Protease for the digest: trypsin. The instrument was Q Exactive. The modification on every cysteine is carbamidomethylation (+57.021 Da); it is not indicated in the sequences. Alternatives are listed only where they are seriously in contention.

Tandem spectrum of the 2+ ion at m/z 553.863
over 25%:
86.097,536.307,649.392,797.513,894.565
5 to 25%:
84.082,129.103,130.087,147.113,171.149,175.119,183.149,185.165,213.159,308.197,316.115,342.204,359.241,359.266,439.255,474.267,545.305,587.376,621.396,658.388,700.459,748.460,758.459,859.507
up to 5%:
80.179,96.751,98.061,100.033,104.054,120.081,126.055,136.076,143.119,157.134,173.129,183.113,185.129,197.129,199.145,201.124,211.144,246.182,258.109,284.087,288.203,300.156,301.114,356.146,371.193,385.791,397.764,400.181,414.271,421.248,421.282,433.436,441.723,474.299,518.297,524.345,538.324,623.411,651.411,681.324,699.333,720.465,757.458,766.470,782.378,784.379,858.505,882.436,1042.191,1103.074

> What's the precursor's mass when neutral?
The value is 1105.711 Da, the product of (m/z − 1.00728) and 2.

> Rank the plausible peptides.
IVPPILDIVK (99%)

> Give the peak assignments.
Imm-K-NH3 = 84.082 | Imm-L/I = 86.097 | y1-H2O = 129.103 | y1-NH3 = 130.087 | y1 = 147.113 | int(PI-CO) = 183.149 | a2 = 185.165 | int(VP) = 197.129 | int(PI) = 211.144 | b2 = 213.159 | y2 = 246.182 | int(PPI) = 308.197 | int(ILD) = 342.204 | y3 = 359.266 | int(PPIL) = 421.282 | int(PILD) = 439.255 | int(PPILD) = 536.307 | y5 = 587.376 | int(PPILDI) = 649.392 | int(PILDIV) = 651.411 | y6 = 700.459 | a7 = 720.465 | b7 = 748.460 | y7 = 797.513 | y8 = 894.565
Probable second peptide in the scan: VVGQDEAVTVIADAIR (3+), giving y1 = 175.119 | b2 = 199.145 | y2 = 288.203 | y3 = 359.241 | y4 = 474.267 | y5 = 545.305 | y6 = 658.388 | b7 = 699.333 | y7 = 757.458 | y8 = 858.505